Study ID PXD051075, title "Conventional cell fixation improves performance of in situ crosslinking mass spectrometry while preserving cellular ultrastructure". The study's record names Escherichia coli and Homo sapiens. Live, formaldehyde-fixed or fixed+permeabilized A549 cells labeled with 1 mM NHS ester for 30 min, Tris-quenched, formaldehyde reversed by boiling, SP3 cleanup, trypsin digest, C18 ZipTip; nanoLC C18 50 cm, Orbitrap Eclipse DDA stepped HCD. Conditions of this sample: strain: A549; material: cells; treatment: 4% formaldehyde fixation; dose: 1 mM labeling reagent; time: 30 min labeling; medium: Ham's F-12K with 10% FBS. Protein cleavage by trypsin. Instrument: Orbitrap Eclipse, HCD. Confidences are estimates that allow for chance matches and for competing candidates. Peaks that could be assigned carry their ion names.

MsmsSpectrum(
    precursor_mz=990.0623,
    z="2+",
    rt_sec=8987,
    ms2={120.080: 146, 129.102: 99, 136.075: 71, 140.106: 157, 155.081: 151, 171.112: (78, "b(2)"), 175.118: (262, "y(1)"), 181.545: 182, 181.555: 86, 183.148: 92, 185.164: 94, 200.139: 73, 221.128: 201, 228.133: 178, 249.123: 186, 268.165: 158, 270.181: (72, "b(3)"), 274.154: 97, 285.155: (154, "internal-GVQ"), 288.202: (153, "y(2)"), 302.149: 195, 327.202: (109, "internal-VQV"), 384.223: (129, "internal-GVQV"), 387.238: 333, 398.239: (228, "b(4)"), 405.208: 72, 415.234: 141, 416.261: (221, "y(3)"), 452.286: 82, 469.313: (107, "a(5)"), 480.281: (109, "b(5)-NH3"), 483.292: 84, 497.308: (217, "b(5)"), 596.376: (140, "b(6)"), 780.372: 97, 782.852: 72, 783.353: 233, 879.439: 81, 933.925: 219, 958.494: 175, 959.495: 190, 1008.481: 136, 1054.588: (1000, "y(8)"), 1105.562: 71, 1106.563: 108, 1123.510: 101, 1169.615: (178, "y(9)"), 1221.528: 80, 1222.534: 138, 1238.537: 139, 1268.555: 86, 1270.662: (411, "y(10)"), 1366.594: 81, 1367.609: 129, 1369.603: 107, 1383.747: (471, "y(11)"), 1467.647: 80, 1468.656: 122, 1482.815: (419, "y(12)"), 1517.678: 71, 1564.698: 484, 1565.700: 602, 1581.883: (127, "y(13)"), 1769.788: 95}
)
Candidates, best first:
1. LGVQVVITDPEK(+56.03)LDQIR: 90%
Modified residues: propionylation on K12; Chemical formula: C88H151N23O28; Theoretical neutral mass: 1978.1099 Da; Precursor mass error: +0.1 ppm; Share of listed intensity explained: 41%; From protein: T-complex protein 1 subunit alpha (TCP1, P17987); Location: 248-264; Species: Homo sapiens; Precursor neutral mass: 1978.110 Da; Order taken from the database: L1-G2, P10-D14